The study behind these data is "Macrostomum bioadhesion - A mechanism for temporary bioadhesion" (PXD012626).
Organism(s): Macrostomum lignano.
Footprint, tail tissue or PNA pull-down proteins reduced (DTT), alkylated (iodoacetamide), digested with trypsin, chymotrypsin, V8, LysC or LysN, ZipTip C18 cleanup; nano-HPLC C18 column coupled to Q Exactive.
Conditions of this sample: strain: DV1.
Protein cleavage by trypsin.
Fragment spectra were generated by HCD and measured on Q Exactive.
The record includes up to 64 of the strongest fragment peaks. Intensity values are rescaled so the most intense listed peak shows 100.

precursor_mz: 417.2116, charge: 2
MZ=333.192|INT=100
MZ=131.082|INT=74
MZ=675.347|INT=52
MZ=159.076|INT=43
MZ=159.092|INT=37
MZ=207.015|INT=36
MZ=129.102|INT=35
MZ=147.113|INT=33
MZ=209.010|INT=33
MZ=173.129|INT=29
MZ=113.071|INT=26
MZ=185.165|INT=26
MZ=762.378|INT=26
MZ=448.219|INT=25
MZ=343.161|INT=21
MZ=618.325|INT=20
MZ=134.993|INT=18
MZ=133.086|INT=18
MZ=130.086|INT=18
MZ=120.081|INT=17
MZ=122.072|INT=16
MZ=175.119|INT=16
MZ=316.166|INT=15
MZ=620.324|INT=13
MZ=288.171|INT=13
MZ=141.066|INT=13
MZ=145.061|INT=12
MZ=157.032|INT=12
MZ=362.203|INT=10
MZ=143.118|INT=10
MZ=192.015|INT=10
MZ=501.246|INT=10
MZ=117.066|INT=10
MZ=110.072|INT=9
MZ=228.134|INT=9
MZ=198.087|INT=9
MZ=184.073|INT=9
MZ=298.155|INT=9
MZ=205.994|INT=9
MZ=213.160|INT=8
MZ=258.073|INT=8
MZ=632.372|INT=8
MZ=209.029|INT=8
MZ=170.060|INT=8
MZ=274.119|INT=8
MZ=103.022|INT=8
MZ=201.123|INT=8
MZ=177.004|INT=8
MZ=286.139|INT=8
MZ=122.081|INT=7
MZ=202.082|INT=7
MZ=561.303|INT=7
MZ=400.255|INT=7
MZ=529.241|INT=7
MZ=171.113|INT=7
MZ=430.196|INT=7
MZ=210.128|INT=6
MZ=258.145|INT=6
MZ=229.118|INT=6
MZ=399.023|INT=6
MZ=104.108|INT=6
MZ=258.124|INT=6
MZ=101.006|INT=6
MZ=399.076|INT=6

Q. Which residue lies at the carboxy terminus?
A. Lysine, symbol K.

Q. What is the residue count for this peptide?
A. Peptide length = 8 residues.

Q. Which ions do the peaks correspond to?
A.
147.113 y(1)+
333.192 y(2)+
448.219 y(3)+
561.303 y(4)+
618.325 y(5)+
675.347 y(6)+
762.378 y(7)+
159.076 b(2)+
129.102 y(1)-H2O+
130.086 y(1)-NH3+
316.166 y(2)-NH3+
141.066 b(2)-H2O+
198.087 b(3)-H2O+
131.082 a(2)+
117.066 int. SG-CO
143.118 int. GL-CO
145.061 int. SG
171.113 int. GL
184.073 int. SGG-H2O
201.123 int. LD-CO
202.082 int. SGG
228.134 int. GGL
229.118 int. LD
286.139 int. GLD
343.161 int. GGLD
159.092 imm. W

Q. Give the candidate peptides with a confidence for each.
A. ASGGLDWK - 0.99

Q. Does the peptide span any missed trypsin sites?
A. The peptide contains none.